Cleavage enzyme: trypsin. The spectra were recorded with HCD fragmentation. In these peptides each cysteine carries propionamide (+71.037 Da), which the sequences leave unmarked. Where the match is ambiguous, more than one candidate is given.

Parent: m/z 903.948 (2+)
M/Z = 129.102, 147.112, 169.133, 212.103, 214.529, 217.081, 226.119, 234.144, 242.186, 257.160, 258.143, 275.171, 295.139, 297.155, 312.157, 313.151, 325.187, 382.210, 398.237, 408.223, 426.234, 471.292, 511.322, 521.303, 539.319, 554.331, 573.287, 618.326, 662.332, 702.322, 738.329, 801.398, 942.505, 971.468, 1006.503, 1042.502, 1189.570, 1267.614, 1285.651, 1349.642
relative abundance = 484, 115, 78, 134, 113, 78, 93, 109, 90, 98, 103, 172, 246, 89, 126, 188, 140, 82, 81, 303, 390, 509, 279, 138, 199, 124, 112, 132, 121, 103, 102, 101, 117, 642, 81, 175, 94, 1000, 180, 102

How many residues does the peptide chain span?
15 residues in total.

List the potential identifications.
DTIKDEVM(+15.99)QIM(+15.99)PVQK
Chance of being right: 90%

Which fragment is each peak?
  471.292 y4+
  129.102 y1-H2O+
  1285.651 y11-CH4SO+
  275.171 y2+
  325.187 internal PVQ
  618.326 y5+
  312.157 b3-H2O+
  554.331 y5-CH4SO+
  942.505 y8-CH4SO+
  147.112 y1+
  573.287 b5+
  702.322 b6+
  258.143 y2-NH3+
  1349.642 y11+
  801.398 b7+
  257.160 y2-H2O+
  1189.570 b10+
  1006.503 y8+
  217.081 b2+

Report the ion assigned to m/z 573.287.
m/z 573.287 is b5+: the first 5 residues (DTIKD), charge 1+.

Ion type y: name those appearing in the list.
y1, y2, y4, y5, y8 and y11.